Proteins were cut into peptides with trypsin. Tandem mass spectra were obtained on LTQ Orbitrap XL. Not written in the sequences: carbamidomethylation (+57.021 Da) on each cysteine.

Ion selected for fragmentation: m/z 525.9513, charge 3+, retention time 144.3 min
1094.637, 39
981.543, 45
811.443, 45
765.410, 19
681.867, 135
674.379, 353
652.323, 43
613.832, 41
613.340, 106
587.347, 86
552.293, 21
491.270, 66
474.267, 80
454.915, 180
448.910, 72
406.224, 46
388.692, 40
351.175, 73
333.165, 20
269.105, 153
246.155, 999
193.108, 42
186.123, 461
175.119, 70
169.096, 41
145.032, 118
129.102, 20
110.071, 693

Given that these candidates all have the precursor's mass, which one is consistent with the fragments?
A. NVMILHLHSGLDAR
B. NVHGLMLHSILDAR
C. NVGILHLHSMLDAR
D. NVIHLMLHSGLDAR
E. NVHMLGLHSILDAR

Candidate E, NVHMLGLHSILDAR.

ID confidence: 0.99
Explained peaks:
- 110.071: H immonium
- 175.119: y1
- 186.123: a2
- 246.155: y2
- 269.105: int. HM
- 333.165: b3-18
- 351.175: b3
- 406.224: y7^2
- 454.915: y12^3
- 474.267: y4
- 491.270: y9^2
- 587.347: y5
- 613.340: y11^2
- 652.323: b6
- 674.379: y6
- 681.867: y12^2
- 765.410: b7
- 811.443: y7
- 981.543: y9
- 1094.637: y10